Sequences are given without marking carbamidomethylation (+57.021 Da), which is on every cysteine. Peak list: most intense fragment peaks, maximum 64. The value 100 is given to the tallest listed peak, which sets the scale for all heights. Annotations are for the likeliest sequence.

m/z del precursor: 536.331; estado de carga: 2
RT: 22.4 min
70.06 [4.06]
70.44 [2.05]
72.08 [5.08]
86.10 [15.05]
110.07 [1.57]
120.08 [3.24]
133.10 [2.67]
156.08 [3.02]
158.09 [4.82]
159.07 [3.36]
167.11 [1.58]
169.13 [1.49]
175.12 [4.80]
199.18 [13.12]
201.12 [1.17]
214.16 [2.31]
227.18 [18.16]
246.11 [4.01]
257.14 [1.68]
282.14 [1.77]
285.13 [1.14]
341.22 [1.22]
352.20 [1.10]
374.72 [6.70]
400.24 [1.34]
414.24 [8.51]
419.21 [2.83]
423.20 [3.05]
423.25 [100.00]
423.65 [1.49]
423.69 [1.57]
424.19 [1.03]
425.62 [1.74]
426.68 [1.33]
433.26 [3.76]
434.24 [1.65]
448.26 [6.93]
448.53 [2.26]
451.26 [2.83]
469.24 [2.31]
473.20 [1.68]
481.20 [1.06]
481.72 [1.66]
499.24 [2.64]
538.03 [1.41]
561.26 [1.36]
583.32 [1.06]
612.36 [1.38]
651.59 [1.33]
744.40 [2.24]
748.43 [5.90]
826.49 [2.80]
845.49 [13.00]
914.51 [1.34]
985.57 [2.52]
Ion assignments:
  175.12 y1
  451.26 y3
  748.43 y6
  374.72 y6^2
  845.49 y7
  423.25 y7^2
  227.18 b2
  158.09 y1-17
  434.24 y3-17
  414.24 y7-18^2
  199.18 a2
  201.12 int. TV
  70.06 P immonium
  72.08 V immonium
  86.10 L/I immonium
Peptide: ILPPTVYLR
Probability: 95%
PTMs: none
Monoisotopic mass: 1070.6488 Da
Explained intensity: 71%
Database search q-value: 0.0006
From protein: cysteine--tRNA ligase (CARS2, A0A5F5PX68)
Residues: 152-160
Taxon: Equus caballus
Residues the ladder does not order: P4-V6, Y7-L8

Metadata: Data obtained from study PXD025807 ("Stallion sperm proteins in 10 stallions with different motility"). Sample: Equus caballus. Experimental condition: material: spermatozoa; method: reversed-phase UHPLC, positive ESI, Q-TOF, auto MS/MS, label-free. Enzyme used for proteolysis: trypsin. Fragmentation type: CID.